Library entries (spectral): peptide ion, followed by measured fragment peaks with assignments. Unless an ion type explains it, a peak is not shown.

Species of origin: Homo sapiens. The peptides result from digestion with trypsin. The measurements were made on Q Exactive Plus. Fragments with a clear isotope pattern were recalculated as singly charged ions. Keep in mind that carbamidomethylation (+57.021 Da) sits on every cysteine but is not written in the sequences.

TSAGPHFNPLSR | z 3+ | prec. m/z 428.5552
[110.071,49] "imm(H)"
[120.081,24] "imm(F)"
[127.087,13] "internal GP-CO"
[131.081,10] "internal SA-CO"
[155.081,6] "internal GP"
[158.092,6] "y1-NH3"
[159.076,9] "internal SA"
[161.092,59] "a2"
[171.076,20] "b2-H2O"
[175.119,26] "y1"
[189.087,23] "b2"
[207.124,10] "internal PH-CO"
[235.119,21] "internal PH"
[245.122,5] "y2-NH3"
[257.139,7] "internal HF-CO"
[262.150,13] "y2"
[285.134,5] "internal HF"
[292.139,10] "internal GPH"
[363.175,7] "internal AGPH"
[375.233,6] "y3"
[455.262,6] "y4-NH3"
[472.287,54] "y4"
[586.328,46] "y5"
[733.397,100] "y6"
[870.455,86] "y7"
[967.510,26] "y8"
[1024.530,33] "y9"
[1095.566,43] "y10"
[1182.598,32] "y11"
Match probability: 0.99